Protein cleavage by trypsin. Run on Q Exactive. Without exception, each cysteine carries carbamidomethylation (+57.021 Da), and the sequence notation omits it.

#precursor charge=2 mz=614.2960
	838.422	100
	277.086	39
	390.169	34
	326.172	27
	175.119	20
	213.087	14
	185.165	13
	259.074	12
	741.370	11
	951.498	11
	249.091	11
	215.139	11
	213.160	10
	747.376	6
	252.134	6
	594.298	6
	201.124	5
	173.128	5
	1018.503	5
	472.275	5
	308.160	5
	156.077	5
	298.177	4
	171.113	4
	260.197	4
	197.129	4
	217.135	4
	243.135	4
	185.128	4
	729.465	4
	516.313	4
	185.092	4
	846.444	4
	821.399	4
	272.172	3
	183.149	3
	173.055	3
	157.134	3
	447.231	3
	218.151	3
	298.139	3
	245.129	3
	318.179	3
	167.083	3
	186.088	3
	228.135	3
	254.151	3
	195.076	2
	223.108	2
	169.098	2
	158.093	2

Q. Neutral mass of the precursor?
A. (m/z − 1.00728) × 2 = 1226.577 Da.

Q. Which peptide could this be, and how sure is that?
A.
* M(ox)ELPFFSNAR (confidence 99%)

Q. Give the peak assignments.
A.
  158.093 y1-17
  175.119 y1
  186.088 NA internal
  213.087 b2-64
  215.139 EL-28 internal
  217.135 PF-28 internal
  243.135 EL internal
  245.129 PF internal
  249.091 a2
  259.074 b2-18
  277.086 b2
  326.172 b3-64
  390.169 b3
  447.231 y4
  594.298 y5
  741.370 y6
  821.399 y7-17
  838.422 y7
  951.498 y8

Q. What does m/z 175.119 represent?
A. At m/z 175.119 the ion is y1, which denotes the last residue (R), charge 1+.